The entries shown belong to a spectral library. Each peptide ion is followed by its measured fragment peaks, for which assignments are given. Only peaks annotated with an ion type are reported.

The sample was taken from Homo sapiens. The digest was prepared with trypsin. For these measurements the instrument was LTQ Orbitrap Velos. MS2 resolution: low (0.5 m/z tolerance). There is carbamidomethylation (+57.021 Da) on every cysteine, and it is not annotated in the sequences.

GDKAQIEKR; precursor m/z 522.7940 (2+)
175.1 7 y1
283.1 4 b3-H2O
303.2 43 y2
432.3 8 y3
436.9 100 y7²⁺
500.1 4 b5
513.9 70 precursor-H2O²⁺
545.4 8 y4
613.2 4 b6
655.3 3 y5-H2O
673.3 16 y5
674.5 4 y5 13C
724.3 8 b7-H2O
742.2 21 b7
743.3 5 b7 13C
744.4 32 y6
745.4 7 y6 13C
870.3 10 b8
871.3 2 b8 13C
Confidence in the match: 0.99

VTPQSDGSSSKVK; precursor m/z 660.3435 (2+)
496.1 1 b5-NH3
551.4 12 y11-H2O²⁺
560.4 100 y11²⁺
610.9 4 y12²⁺
628.2 1 b6
651.5 16 precursor-H2O²⁺
692.3 6 y7
894.3 5 y9
895.4 2 y9 13C
1119.6 7 y11
1120.6 1 y11 13C
Confidence in the match: 0.90

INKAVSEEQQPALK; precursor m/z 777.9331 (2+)
338.3 3 b3-H2O
409.2 5 b4-H2O
427.3 20 b4
428.3 30 y4
429.4 4 y4 13C
509.4 10 b5-NH3
526.4 22 b5
538.3 6 y5-H2O
539.3 8 y5-NH3
556.3 4 y5
613.4 5 b6
664.5 61 y12²⁺
666.4 7 y6-H2O
684.4 11 y6
724.4 3 b7-H2O
742.2 13 b7
768.6 13 precursor-H2O²⁺
813.3 23 y7
871.4 8 b8
942.5 13 y8
943.5 5 y8 13C
982.3 6 b9-NH3
999.5 9 b9
1029.4 100 y9
1030.5 21 y9 13C
1110.4 12 b10-NH3 or y10-H2O
1127.5 31 b10
1128.4 53 y10
1129.6 9 y10 13C
1199.5 43 y11
1200.4 6 y11 13C
1295.5 8 b12
1391.6 4 b13-NH3
1408.7 4 b13
Confidence in the match: 0.99

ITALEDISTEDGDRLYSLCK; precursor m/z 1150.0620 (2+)
507.1 13 y4
625.3 14 b6-H2O
820.0 10 y14-H2O²⁺
829.1 57 y14²⁺
939.4 46 y7
944.6 10 b9
1111.4 100 y9
1112.4 41 y9 13C
1208.6 11 y10-H2O
1209.4 10 y10-H2O 13C
1226.3 20 y10
1227.6 19 b12-H2O
1355.7 12 y11
1456.3 11 y12
1543.5 29 y13
1544.6 32 y13 13C
1629.9 33 b15
1656.9 33 y14
1754.6 25 y15-NH3
1792.9 33 b16
1793.9 11 b16 13C
1861.8 11 b17-H2O
1880.0 13 b17
1992.9 33 b18
1993.8 26 b18 13C
Confidence in the match: 0.99

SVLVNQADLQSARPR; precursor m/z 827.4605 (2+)
414.2 22 y7²⁺
482.1 6 y4-NH3
569.4 17 y5-NH3
570.3 7 y5-NH3 13C
586.3 10 y5
624.3 15 b6-NH3
641.3 19 b6
677.8 11 y12²⁺
695.4 8 b7-NH3
697.4 23 y6-NH3
714.3 12 y6
734.2 12 y13²⁺
809.5 100 b8-H2O
818.6 89 precursor-H2O²⁺
925.5 20 y8-NH3
996.5 24 y9-NH3
1255.6 10 y11
1382.5 28 b13
Confidence in the match: 0.99

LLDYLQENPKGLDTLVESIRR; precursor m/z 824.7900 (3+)
487.4 14 y8²⁺ or b4-H2O
531.4 7 y4
630.0 12 y11²⁺
636.4 6 b11²⁺
711.4 72 y18³⁺
742.6 78 y13²⁺
749.5 98 y19³⁺
799.4 50 y14²⁺
864.1 48 y15²⁺
875.4 11 b7
928.0 90 y16²⁺
973.4 11 y8
984.7 100 y17²⁺
1066.2 8 y18²⁺
1123.8 86 y19²⁺
1149.6 22 b20²⁺
Confidence in the match: 0.99